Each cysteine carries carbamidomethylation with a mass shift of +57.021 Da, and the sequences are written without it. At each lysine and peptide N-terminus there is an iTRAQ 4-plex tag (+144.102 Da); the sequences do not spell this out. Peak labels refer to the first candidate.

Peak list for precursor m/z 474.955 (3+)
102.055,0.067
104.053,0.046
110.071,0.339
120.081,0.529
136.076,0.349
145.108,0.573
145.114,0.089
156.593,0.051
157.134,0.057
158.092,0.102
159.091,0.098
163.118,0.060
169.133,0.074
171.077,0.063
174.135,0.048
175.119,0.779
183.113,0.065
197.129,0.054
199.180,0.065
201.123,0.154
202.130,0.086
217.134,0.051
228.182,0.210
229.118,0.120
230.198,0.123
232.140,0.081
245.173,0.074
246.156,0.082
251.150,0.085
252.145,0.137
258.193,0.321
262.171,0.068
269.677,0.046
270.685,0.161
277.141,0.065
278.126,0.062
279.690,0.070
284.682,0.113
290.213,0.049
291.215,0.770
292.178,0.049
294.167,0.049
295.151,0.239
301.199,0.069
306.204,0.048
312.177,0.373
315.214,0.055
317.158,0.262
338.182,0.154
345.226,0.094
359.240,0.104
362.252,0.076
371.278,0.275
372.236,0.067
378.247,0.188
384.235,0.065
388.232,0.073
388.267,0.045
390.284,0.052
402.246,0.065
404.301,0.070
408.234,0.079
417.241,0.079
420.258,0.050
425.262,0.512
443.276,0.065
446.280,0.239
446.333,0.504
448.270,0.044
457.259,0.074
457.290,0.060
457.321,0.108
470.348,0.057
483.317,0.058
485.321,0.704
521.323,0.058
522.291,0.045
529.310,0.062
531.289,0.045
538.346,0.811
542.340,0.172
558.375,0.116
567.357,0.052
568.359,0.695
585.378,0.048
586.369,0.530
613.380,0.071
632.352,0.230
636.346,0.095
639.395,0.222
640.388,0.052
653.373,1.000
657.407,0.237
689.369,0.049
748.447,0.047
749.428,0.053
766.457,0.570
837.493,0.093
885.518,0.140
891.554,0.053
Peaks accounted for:
y1 +R 175.119
y2 +H 312.177
y2++ 156.593
y3 +L 425.262
y4 +L 538.346
y4++ 269.677
y5 +D 653.373
y6 +L 766.457
y7 +A 837.493
b1 +I 258.193
b2 +L 371.278
b3 +N 485.321
b4 +T 586.369
b5 +A 657.407
b7 +LD 885.518
y1-NH3 158.092
y2-H2O 294.167
y2-NH3 295.151
y3-NH3 408.234
y4-NH3 521.323
y5-NH3 636.346
y6-H2O 748.447
y6-NH3 749.428
b4-H2O 568.359
b5-H2O 639.395
a1 230.198
a3 457.321
a4 558.375
int(LD-CO) 201.123
int(LD) 229.118
int(LH) 251.150
immonium H 110.071
whole tag 145.108
Proposed peptides:
1. ILNTALDLLHR (99%)
Modifications: only the fixed ones
Molecular formula: C61[13C]3H111N18[15N]O17
Monoisotopic mass: 1421.8476 Da
Intensity explained: 57%
Bond coverage: 10 of 10
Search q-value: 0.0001
Protein match: Isochorismatase domain-containing protein 2A (Isoc2a, P85094)
Residues: 115-125
Neutral mass: 1421.843 Da
Peptide ends: one end was not made by the enzyme
Residues the ladder does not order: none

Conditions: The sample comes from Mus musculus. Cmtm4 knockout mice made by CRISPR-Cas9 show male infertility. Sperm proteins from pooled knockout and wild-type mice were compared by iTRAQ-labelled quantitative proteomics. Conditions of this sample: material: sperm; itraq mix: Cmtm4 knockout and wild type. The enzyme used for digestion was trypsin. Instrument = Q Exactive.